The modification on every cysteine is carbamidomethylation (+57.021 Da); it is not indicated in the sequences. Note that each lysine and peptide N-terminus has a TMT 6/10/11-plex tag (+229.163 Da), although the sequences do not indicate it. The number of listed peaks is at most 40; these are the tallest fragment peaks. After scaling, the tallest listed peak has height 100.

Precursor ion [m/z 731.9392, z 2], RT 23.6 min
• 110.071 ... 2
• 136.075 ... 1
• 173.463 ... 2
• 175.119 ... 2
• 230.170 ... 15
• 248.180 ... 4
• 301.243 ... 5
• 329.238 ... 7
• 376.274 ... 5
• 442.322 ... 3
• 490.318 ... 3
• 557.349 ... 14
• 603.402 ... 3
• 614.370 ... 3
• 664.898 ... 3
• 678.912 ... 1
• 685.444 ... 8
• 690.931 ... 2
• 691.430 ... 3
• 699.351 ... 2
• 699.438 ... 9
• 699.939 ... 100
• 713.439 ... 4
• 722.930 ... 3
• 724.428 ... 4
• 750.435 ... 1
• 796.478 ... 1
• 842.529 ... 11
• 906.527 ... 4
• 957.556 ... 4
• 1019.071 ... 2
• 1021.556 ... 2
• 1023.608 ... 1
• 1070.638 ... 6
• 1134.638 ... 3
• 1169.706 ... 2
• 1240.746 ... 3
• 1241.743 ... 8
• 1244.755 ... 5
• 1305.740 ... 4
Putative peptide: VLDGVM(ox)LNK (firm)
Mods: oxidation on M6; Elemental formula: C59[13C]8H117N13[15N]2O18S; Precursor mass error: +0.5 ppm; Share of listed intensity explained: 78%
Ion assignments: intact tag = 230.170; a1 = 301.243; b1 = 329.238; y1 = 376.274; b2 = 442.322; y2 = 490.318; b3 = 557.349; y3 = 603.402; b4 = 614.370; a5 = 685.444; precursor-64(2+) = 699.939; b5 = 713.439; precursor-18(2+) = 722.930; y4 = 750.435; b6-64 = 796.478; y6-64 = 842.529; y6 = 906.527; y7-64 = 957.556; y7 = 1021.556; b8-64 = 1023.608; y8-64 = 1070.638; y8 = 1134.638

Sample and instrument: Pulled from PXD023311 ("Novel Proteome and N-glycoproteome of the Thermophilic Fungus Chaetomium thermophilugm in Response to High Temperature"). This sample is of Thermochaetoides thermophila origin. Conditions of this sample: strain: CGMCC 3.17990; material: mycelium; medium: CCM medium; time: 3 days growth; temperature: 30, 50 and 55 °C mixed in one TMT set; fraction: 15. enzyme=trypsin. Acquired on Q Exactive Plus with HCD.